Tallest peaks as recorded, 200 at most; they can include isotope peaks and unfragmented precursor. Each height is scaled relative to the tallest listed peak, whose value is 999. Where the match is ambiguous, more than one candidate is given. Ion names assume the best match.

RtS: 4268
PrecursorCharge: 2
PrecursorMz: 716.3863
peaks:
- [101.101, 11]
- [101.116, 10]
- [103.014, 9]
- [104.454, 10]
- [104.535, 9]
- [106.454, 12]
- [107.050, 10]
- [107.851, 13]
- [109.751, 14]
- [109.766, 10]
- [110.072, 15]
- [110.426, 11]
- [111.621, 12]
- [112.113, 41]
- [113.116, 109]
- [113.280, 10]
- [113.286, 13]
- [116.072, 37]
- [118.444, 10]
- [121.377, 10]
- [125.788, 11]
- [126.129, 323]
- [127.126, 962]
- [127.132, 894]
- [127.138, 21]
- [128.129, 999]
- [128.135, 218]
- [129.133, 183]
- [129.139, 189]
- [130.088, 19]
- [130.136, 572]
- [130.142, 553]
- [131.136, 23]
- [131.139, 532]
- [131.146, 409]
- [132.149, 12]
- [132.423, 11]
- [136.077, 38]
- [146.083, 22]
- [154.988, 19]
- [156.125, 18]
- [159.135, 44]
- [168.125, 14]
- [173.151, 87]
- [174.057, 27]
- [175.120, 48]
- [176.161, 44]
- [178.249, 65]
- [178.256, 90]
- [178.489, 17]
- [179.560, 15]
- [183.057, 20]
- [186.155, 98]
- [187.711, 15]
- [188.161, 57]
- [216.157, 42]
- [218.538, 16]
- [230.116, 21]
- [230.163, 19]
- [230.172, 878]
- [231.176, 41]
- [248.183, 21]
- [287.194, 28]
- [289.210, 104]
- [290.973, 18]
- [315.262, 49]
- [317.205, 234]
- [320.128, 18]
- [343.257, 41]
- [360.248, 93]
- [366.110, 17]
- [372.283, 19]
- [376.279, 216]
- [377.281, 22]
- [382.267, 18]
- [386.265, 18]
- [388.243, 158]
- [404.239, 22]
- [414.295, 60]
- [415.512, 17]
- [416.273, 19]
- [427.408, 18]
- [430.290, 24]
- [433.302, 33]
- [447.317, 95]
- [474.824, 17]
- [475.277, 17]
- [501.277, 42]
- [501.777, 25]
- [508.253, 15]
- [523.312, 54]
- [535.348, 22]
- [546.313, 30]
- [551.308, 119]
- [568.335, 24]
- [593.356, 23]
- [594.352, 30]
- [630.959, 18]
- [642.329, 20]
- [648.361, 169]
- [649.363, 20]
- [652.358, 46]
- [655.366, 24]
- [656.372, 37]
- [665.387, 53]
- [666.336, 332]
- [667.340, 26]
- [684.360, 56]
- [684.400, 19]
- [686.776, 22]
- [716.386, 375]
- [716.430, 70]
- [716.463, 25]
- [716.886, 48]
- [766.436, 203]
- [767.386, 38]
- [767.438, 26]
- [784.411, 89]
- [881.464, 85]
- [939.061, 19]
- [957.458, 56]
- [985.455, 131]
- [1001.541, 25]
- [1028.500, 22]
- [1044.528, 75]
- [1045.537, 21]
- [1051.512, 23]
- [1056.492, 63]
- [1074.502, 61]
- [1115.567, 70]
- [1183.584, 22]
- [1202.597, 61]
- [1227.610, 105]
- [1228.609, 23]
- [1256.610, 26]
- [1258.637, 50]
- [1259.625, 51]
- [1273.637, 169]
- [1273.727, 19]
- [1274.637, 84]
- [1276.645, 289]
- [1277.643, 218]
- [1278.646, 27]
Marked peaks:
- y1 +K(+229.16), 376.279
- y2 +A, 447.317
- y3 +W(+31.99), 665.387
- y4 +T, 766.436
- y5 +D, 881.464
- y6 +Y, 1044.528
- y7 +A, 1115.567
- b1 +(+229.16)-S, 317.205
- b2 +A, 388.243
- b3 +Y, 551.308
- b4 +D, 666.336
- b5 +T, 767.386
- b6 +W(+31.99), 985.455
- b7 +A, 1056.492
- y2-NH3, 430.290
- y3-NH3, 648.361
- a1, 289.210
- a2, 360.248
- a3, 523.312
- a6, 957.458
- a7, 1028.500
- precursor 2+, 716.386
- immonium Y, 136.077
- whole tag, 230.172
- reporter, 126.129
- reporter, 127.126
- reporter, 127.132
- reporter, 127.138
- reporter, 128.129
- reporter, 128.135
- reporter, 129.133
- reporter, 129.139
- reporter, 130.136
- reporter, 130.142
- reporter, 131.136
- reporter, 131.139
- reporter, 131.146
- reporter M+1, 132.149
- whole tag M+1, 231.176
- y1 M+1, 377.281
- y3-NH3 M+1, 649.363
- b4 M+1, 667.340
- precursor 2+ M+1, 716.886
- y4 M+1, 767.438
- y6 M+1, 1045.537
Top candidate: (+229.16)-SAYDTW(+31.99)AK(+229.16)
P(correct): 90%
Modified residues: a TMT 6/10/11-plex tag on the N-terminus, dioxidation on W6 and a TMT 6/10/11-plex tag on K8
Share of listed intensity explained: 73%
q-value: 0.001
Protein match: Glycine betaine methyltransferase (mtgB, Q24SP7)
Residues: 425-432
Taxon: Desulfitobacterium hafniense

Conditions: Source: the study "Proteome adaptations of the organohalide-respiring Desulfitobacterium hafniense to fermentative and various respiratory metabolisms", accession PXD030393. Species: Desulfitobacterium hafniense DCB-2. Sample details: strain: DCB-2; material: cells; extract: OFF-Gel peptide fraction; fraction: 06. enzyme=trypsin. Run on Orbitrap Fusion Lumos, fragmented with HCD.